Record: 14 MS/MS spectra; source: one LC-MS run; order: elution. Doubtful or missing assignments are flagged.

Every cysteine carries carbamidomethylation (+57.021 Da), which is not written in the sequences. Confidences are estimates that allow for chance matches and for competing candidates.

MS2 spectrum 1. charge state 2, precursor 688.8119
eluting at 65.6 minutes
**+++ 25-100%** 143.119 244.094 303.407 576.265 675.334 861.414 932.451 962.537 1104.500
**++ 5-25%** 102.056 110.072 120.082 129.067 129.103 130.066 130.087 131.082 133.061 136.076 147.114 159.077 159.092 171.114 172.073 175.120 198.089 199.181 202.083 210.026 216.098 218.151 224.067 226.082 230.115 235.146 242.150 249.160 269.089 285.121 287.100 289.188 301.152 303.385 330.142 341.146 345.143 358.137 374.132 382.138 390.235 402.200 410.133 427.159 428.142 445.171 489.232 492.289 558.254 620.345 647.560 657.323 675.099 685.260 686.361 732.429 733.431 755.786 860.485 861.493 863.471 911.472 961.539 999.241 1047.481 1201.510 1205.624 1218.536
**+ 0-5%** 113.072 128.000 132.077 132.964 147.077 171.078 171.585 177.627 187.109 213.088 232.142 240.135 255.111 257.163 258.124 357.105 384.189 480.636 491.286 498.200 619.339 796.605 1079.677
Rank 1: ASNGDAWVSSTD(-18.01)GK [more likely than not]; or ASNGDAWVSST(-18.01)DGK [less likely]
The peaks do not settle the modification site.
Species: Drosophila melanogaster
Assignments (first sequence):
129.103	y1-H2O
130.087	y1-NH3
131.082	a2
147.114	y1
159.077	b2
159.092	imm W
172.073	NG internal
187.109	y2-NH3
202.083	SN internal
244.094	GDA internal
255.111	b3-H2O
258.124	AW internal
287.100	NGD internal
301.152	y3
330.142	b4
358.137	NGDA internal
374.132	SNGD internal
384.189	y4-H2O
402.200	y4
427.159	b5-H2O
428.142	b5-NH3
445.171	b5
489.232	y5
498.200	b6-H2O
558.254	y6-H2O
576.265	y6
657.323	y7-H2O
675.334	y7
685.260	b7-NH3
861.414	y8
932.451	y9
1047.481	y10
1104.500	y11
1201.510	y12-NH3
1218.536	y12

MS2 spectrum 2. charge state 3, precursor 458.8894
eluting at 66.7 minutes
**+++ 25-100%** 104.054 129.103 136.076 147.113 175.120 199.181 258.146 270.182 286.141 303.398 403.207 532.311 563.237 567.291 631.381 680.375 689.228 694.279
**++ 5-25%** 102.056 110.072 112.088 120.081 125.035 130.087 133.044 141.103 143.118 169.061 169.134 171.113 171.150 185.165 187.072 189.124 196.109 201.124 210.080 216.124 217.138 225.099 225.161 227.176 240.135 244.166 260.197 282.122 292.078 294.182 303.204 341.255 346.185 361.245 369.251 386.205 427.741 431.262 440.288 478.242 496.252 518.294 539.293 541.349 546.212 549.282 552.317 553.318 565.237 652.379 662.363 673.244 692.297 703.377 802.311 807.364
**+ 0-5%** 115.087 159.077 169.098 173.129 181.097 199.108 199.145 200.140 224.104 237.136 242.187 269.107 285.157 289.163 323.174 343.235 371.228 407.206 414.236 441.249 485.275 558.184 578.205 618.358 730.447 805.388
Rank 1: HSVTAAIMCGGNR picked at isotope +1 [almost certain]
Calculated monoisotopic mass: 1372.6340 Da
Cleavages seen: 9 of 12
Species: Drosophila melanogaster
Assignments:
104.054	imm M
110.072	imm H
112.088	imm R-NH3
133.044	imm C(cam)
175.120	y1
225.099	b2
282.122	y5(2+)
289.163	y2
346.185	y3
403.207	y4
407.206	b4-H2O
478.242	b5-H2O
496.252	b5
539.293	a6
546.212	y5-NH3
549.282	b6-H2O
563.237	y5
567.291	b6
652.379	a7
662.363	b7-H2O
680.375	b7
694.279	y6
807.364	y7

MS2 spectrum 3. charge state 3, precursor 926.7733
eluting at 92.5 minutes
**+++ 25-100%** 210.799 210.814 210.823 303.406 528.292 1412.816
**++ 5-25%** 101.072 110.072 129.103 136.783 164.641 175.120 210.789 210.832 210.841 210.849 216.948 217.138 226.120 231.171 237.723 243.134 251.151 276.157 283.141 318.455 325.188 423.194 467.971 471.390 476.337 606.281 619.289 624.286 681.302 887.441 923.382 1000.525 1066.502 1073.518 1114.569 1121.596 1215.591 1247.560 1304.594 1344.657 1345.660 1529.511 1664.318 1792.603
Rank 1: RTVGNPFDLNTEQGPQVNEEQM(+15.99)EK picked at isotope +2 [highly likely]
Calculated monoisotopic mass: 2775.2770 Da
Cleavages seen: 10 of 23
Assignments:
101.072	imm Q
129.103	y1-H2O
276.157	y2
283.141	QGP internal
325.188	PQV internal
423.194	y3
528.292	b5
624.286	y10(2+)
887.441	b8
923.382	y7
1000.525	b9
1114.569	b10
1247.560	y10
1304.594	y11
1344.657	b12
1345.660	b12 M+1

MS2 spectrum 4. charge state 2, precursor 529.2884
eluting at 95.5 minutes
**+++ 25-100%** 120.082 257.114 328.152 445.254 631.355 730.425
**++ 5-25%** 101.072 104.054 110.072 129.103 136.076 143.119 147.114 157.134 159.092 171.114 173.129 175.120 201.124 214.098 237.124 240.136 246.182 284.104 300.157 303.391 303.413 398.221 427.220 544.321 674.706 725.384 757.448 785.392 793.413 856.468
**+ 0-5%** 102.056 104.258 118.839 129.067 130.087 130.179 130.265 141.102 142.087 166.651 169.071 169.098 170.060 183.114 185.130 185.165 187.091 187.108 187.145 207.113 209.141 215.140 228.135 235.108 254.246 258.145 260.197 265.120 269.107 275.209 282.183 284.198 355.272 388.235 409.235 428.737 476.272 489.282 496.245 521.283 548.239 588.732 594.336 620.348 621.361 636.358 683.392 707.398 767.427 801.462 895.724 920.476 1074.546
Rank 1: (+27.99)-IDAVSVGNVR [highly likely]
Calculated monoisotopic mass: 1056.5564 Da
Cleavages seen: 8 of 9
Species: Drosophila melanogaster
Assignments:
142.087	b1
143.119	AV-CO internal
169.098	VS-H2O internal
171.114	AV internal
175.120	y1
187.108	VS internal
240.136	AVS-H2O internal
257.114	b2
258.145	AVS internal
300.157	a3
328.152	b3
388.235	y3
427.220	b4
445.254	y4
496.245	b5-H2O
544.321	y5
631.355	y6
730.425	y7
801.462	y8

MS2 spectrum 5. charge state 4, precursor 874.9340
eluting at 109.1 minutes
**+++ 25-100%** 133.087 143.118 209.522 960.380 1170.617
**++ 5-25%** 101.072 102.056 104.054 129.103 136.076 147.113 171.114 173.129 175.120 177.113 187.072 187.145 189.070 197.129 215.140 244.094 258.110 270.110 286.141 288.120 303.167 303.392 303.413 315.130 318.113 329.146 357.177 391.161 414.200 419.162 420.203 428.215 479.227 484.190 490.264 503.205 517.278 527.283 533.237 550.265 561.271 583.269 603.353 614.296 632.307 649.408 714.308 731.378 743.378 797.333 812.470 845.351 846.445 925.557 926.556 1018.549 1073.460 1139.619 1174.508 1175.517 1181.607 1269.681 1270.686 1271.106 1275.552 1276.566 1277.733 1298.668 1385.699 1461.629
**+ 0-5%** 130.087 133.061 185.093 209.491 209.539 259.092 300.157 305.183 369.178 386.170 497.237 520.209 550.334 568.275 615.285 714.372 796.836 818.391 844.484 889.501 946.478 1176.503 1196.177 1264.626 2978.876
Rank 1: VADQLGLEQPEENKDDSQLSDEELYVQFKK picked at isotope +2 [highly likely]
Calculated monoisotopic mass: 3493.6737 Da
Cleavages seen: 12 of 29
Species: Drosophila melanogaster
Assignments:
101.072	imm Q
102.056	imm E
129.103	y1-H2O
130.087	y1-NH3
136.076	imm Y
143.118	a2
147.113	y1
171.114	b2
286.141	b3
414.200	b4
527.283	b5
550.334	y4
649.408	y5
812.470	y6
925.557	y7
926.556	y7 M+1
1271.106	y21(2+)
1276.566	b23-H2O(2+)
1298.668	y10
1385.699	y11

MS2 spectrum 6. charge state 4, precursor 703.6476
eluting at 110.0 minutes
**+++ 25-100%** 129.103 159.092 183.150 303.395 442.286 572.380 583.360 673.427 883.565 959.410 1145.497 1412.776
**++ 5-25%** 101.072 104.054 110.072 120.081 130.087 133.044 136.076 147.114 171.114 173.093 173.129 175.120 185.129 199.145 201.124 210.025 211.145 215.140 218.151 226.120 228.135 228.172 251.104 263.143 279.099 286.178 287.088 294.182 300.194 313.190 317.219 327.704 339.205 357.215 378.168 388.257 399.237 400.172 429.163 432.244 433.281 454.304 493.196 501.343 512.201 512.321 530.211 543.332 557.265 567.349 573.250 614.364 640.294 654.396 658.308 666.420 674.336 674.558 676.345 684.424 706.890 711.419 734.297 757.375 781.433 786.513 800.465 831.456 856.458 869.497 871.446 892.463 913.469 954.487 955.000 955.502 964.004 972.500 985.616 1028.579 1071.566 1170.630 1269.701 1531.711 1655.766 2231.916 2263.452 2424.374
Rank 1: KAGAALAAGCTVVVKPSEDTPLTALAVAK picked at isotope +2 [almost certain]
Calculated monoisotopic mass: 2808.5419 Da
Cleavages seen: 20 of 28
Species: Drosophila melanogaster
Assignments:
129.103	y1-H2O
130.087	y1-NH3
133.044	imm C(cam)
147.114	y1
171.114	AV internal
173.093	TA internal
183.150	PL-CO internal
185.129	AL internal
199.145	VV internal
201.124	y2-NH3
211.145	PL internal
215.140	LT internal
218.151	y2
228.172	VK internal
286.178	LTA internal
300.194	y3-NH3
313.190	KPS internal
317.219	y3
327.704	b8(2+)
357.215	TALA internal
388.257	y4
399.237	b5
429.163	PSED internal
433.281	y9-H2O(2+)
442.286	y9(2+)
501.343	y5
512.321	b6
530.211	PSEDT internal
567.349	PLTALA internal
572.380	y6
583.360	b7
654.396	b8
673.427	y7
706.890	y14(2+)
711.419	b9
786.513	y8
871.446	b10
883.565	y9
954.487	b11-H2O
955.000	b20-H2O(2+)
955.502	b20-H2O(2+) M+1
964.004	b20(2+)
972.500	b11
1071.566	b12
1170.630	b13
1269.701	b14
1412.776	y14

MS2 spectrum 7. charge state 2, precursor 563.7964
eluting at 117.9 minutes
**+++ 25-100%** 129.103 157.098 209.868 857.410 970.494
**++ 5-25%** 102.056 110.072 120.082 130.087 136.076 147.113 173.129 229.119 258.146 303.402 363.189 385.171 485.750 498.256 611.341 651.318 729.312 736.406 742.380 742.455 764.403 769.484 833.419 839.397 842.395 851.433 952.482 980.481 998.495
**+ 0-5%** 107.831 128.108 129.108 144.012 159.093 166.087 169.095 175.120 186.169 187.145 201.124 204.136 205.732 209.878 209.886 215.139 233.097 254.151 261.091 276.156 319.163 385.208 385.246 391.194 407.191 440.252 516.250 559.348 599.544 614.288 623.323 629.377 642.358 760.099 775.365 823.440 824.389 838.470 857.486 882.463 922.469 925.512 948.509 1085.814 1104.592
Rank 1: unassigned

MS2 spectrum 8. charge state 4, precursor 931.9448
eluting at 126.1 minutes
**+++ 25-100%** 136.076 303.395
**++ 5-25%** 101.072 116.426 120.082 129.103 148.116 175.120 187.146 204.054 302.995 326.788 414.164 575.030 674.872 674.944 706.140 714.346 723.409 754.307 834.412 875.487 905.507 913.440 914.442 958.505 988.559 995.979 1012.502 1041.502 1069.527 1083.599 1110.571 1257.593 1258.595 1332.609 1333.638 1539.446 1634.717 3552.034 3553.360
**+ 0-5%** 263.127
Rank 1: EEADRLAQQYAGVDSVYLDVNESTGHLQELCGR picked at isotope +2 [highly likely]
Calculated monoisotopic mass: 3721.7278 Da
Cleavages seen: 8 of 32
Assignments:
101.072	imm Q
136.076	imm Y
175.120	y1
714.346	b6
913.440	b8
914.442	y16(2+)
995.979	y17(2+)
1012.502	y8
1041.502	b9
1069.527	y9

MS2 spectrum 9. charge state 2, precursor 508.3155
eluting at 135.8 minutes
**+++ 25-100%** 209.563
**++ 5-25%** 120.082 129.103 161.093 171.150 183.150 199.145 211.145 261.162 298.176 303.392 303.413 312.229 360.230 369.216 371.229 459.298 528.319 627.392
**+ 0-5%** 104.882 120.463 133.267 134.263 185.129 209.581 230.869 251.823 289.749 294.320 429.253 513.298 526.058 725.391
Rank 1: VVLFVSPLAA [almost certain]
Calculated monoisotopic mass: 1014.6114 Da
Cleavages seen: 5 of 9
Species: Drosophila melanogaster
Assignments:
120.082	imm F
161.093	y2
171.150	a2
199.145	b2
298.176	SPL internal
312.229	b3
360.230	VLF internal
369.216	SPLA internal
371.229	y4
459.298	b4
627.392	b6-H2O

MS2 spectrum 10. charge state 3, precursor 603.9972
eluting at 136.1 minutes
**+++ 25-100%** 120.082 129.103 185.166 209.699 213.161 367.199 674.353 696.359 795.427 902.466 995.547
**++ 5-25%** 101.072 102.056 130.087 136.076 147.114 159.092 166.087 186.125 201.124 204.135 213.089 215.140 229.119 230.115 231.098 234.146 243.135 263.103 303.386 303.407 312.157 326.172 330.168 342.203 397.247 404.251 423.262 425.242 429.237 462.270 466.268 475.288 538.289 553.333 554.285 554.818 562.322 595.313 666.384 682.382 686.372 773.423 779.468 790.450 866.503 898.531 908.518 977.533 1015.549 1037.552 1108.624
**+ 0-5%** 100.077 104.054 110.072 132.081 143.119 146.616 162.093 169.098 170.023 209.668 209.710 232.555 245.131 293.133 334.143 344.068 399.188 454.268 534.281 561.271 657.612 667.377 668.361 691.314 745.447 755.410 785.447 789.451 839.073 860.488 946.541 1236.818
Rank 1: GYKPDLVELVTEVYGK [almost certain]
Calculated monoisotopic mass: 1808.9560 Da
Cleavages seen: 11 of 15
Species: Drosophila melanogaster
Assignments:
102.056	imm E
129.103	y1-H2O
130.087	y1-NH3
136.076	imm Y
147.114	y1
186.125	y2-H2O
204.135	y2
312.157	VTE-H2O internal
326.172	PDL internal
330.168	VTE internal
342.203	LVE internal
367.199	y3
425.242	PDLV internal
429.237	VTEV internal
454.268	KPDL internal
466.268	y4
554.285	PDLVE internal
561.271	b5
595.313	y5
674.353	b6
696.359	y6
755.410	b7-H2O
773.423	b7
795.427	y7
902.466	b8
908.518	y8
1015.549	b9
1037.552	y9

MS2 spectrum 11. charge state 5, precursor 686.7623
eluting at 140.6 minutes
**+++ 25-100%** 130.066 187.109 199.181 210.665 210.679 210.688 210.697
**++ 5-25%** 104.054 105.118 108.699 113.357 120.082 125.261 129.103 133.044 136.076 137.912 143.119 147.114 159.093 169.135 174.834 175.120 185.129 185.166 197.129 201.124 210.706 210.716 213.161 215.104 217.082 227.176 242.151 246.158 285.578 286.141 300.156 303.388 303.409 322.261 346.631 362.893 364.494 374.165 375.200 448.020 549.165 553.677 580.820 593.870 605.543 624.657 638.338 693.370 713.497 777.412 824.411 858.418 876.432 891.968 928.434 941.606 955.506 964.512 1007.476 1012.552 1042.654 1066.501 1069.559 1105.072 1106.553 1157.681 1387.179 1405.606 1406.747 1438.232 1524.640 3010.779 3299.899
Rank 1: IIAGPYCTMVLADLGAEVIKVERPHFGDEAR picked at isotope +2 [highly likely]
Calculated monoisotopic mass: 3426.7428 Da
Cleavages seen: 12 of 30
Species: Drosophila melanogaster
Assignments:
104.054	imm M
120.082	imm F
133.044	imm C(cam)
136.076	imm Y
175.120	y1
199.181	a2
227.176	b2
242.151	IAG internal
246.158	y2
286.141	DLG internal
300.156	LAD internal
375.200	y3
777.412	y13(2+)
858.418	b8-H2O
876.432	b8
928.434	y8
955.506	y17(2+)
1007.476	b9
1069.559	y19(2+)
1105.072	y20(2+)
1106.553	b10

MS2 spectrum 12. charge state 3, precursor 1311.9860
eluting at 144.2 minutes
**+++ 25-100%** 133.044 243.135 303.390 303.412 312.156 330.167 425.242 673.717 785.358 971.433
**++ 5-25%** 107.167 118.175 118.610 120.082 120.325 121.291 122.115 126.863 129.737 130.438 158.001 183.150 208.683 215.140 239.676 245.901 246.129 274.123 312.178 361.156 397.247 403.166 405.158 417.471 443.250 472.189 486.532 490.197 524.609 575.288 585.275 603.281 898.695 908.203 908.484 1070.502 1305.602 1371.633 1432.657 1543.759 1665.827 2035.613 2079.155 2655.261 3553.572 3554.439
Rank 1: LESLCPFPIQELQAQLAQYGN(+0.98)VQSFVWSQEEHR picked at isotope +1 [less likely]; or LESLCPFPIQ(+0.98)ELQAQLAQYGNVQSFVWSQEEHR picked at isotope +1 [less likely]; or LESLCPFPIQELQAQ(+0.98)LAQYGNVQSFVWSQEEHR picked at isotope +1 [less likely]; or LESLCPFPIQELQAQLAQ(+0.98)YGNVQSFVWSQEEHR picked at isotope +1 [less likely]
Assignments (first sequence):
120.082	imm F
133.044	imm C(cam)
215.140	a2
243.135	b2
312.156	b3-H2O
312.178	y2
330.167	b3
361.156	SLC internal
405.158	CPF internal
425.242	b4-H2O
443.250	b4
490.197	ESLC internal
575.288	a5
585.275	b5-H2O
603.281	b5
785.358	y6
971.433	y7
1070.502	y8
1432.657	y11
1543.759	y26(2+)
1665.827	y28(2+)

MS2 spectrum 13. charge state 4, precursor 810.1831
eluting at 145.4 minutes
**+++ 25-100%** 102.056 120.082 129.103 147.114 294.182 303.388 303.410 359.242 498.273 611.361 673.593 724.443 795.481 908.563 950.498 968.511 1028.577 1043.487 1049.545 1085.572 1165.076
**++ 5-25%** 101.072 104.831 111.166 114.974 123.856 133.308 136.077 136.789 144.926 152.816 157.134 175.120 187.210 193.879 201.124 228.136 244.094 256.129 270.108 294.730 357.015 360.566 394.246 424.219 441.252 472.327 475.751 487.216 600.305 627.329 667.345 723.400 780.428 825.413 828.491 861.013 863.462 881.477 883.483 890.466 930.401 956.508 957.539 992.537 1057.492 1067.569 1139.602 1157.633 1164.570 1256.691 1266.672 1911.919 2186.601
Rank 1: TGPPAKDLTSVADAEQFLKDNEIAIIGFFK picked at isotope +2 [almost certain]
Calculated monoisotopic mass: 3234.6812 Da
Cleavages seen: 19 of 29
Species: Drosophila melanogaster
Assignments:
101.072	imm Q
102.056	imm E
120.082	imm F
129.103	y1-H2O
147.114	y1
228.136	a3
244.094	NE internal
256.129	b3
294.182	y2
394.246	PPAK internal
424.219	b5
441.252	y3
475.751	b10-H2O(2+)
487.216	KDNE internal
498.273	y4
611.361	y5
627.329	b13(2+)
667.345	b7
724.443	y6
780.428	b8
795.481	y7
863.462	b9-H2O
881.477	b9
883.483	y15-NH3(2+)
908.563	y8
950.498	b10-H2O
956.508	y16(2+)
968.511	b10
1049.545	y18(2+)
1067.569	b11
1164.570	b22(2+)
1165.076	b22(2+) M+1
1266.672	y11

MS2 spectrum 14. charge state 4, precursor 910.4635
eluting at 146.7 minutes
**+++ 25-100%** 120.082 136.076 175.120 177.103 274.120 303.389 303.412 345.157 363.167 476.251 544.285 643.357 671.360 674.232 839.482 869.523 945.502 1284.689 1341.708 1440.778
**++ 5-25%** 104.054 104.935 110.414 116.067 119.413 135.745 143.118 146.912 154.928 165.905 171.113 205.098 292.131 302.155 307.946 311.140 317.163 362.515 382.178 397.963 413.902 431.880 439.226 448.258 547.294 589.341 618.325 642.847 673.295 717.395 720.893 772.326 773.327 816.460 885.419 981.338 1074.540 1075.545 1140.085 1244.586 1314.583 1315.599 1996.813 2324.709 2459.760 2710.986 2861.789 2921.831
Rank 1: GFSAILAGDYDHLPEVAFYMVGPIEEVVEKADR picked at isotope +1 [highly likely]
Calculated monoisotopic mass: 3636.7810 Da
Cleavages seen: 14 of 32
Assignments:
104.054	imm M
120.082	imm F
136.076	imm Y
143.118	VA-CO internal
171.113	VA internal
175.120	y1
177.103	a2
205.098	b2
274.120	b3-H2O
292.131	b3
311.140	FY internal
345.157	b4-H2O
363.167	b4
382.178	AFY internal
448.258	a5
476.251	b5
589.341	b6
618.325	y5
642.847	y11(2+)
671.360	y12(2+)
717.395	b8
720.893	y13(2+)
816.460	y7
945.502	y8
1074.540	y9
1075.545	y9 M+1
1284.689	y11
1341.708	y12
1440.778	y13

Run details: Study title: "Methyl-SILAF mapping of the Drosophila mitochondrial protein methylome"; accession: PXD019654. The sample is from Drosophila melanogaster. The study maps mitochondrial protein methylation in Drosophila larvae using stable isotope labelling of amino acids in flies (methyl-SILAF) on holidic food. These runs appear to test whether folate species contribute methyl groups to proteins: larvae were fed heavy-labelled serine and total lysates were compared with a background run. Proteins were cut into peptides with trypsin. Which fragmentation method? HCD.